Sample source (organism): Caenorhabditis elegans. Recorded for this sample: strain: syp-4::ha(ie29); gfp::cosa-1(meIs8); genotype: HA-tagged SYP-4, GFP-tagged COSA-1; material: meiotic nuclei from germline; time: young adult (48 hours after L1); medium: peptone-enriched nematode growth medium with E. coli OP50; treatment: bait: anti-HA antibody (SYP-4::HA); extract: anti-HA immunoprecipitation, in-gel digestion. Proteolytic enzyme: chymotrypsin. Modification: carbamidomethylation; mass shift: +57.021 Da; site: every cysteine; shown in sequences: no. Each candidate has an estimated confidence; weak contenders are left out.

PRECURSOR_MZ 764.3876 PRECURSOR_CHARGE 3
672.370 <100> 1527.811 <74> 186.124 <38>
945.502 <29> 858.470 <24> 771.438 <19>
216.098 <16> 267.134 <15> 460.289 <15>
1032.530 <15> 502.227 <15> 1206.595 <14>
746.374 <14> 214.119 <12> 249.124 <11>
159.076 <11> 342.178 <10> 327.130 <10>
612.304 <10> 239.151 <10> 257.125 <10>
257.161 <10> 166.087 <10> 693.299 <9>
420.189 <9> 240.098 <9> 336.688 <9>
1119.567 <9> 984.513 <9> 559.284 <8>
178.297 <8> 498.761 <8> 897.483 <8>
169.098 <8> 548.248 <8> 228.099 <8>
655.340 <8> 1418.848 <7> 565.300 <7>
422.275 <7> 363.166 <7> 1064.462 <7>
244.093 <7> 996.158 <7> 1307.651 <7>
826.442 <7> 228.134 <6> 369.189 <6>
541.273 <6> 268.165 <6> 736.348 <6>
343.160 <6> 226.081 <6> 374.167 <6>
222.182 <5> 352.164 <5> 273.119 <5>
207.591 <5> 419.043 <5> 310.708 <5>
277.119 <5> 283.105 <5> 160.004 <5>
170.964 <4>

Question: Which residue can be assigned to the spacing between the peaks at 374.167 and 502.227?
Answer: The spacing comes out at 128.060. That corresponds to glutamine (Q), residue mass 128.059.

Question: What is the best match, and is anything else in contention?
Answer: SASQQKPVASTSSSSSVPDRATL [99%]

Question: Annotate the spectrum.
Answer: 159.076 (b2), 216.098 (SQ internal), 228.099 (b3-H2O), 257.125 (QQ internal), 257.161 (QK internal), 268.165 (PVA internal), 336.688 (y6++), 369.189 (PDR internal), 374.167 (b4), 460.289 (y4), 502.227 (b5), 541.273 (PDRAT internal), 655.340 (y6-NH3), 672.370 (y6), 771.438 (y7), 826.442 (b8), 858.470 (y8), 897.483 (b9), 945.502 (y9), 984.513 (b10), 1032.530 (y10), 1119.567 (y11), 1206.595 (y12), 1307.651 (y13)

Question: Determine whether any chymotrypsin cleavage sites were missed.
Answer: It has none.

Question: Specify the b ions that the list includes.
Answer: b2, b4, b5, b8, b9 and b10.